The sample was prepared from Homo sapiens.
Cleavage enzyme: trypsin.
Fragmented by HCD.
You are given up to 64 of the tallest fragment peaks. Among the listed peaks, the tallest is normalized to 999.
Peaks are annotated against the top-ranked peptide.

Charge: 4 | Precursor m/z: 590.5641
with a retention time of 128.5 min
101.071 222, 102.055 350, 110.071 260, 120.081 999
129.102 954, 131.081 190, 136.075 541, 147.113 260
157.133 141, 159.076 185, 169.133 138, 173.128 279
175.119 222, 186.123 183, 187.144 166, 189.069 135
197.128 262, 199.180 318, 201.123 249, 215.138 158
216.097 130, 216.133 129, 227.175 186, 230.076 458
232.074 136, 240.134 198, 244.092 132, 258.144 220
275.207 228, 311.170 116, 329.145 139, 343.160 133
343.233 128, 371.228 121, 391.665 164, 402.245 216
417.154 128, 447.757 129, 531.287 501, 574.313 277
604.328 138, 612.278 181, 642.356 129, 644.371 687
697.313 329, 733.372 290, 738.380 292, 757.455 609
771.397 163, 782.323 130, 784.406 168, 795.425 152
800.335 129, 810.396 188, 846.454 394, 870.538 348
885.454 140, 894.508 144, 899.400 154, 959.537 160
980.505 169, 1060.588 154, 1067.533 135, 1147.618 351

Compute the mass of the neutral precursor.
Taking the proton mass 1.00728 off the m/z and then multiplying by 4 gives 2358.227 Da.

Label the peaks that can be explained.
y1 +K	147.11
y2 +K	275.21
y5 +EAE	604.33
y6 +E	733.37
y7 +L	846.45
y8 +L	959.54
y9 +T	1060.59
y10 +S	1147.62
y10 2+	574.31
y13 2+ +DNV	738.38
b2 +AS	159.08
b6	642.36
b7 +E	771.40
y1-H2O	129.10
a2	131.08
int DNV	329.15
int LDN	343.16
imm Q	101.07
imm E	102.06

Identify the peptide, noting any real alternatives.
ASKLQNELDNVSTLLEEAEKK
Match probability: 0.99
Also possible: -

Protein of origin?
Myosin-10 (MYH10, P35580), residues 1282 to 1302.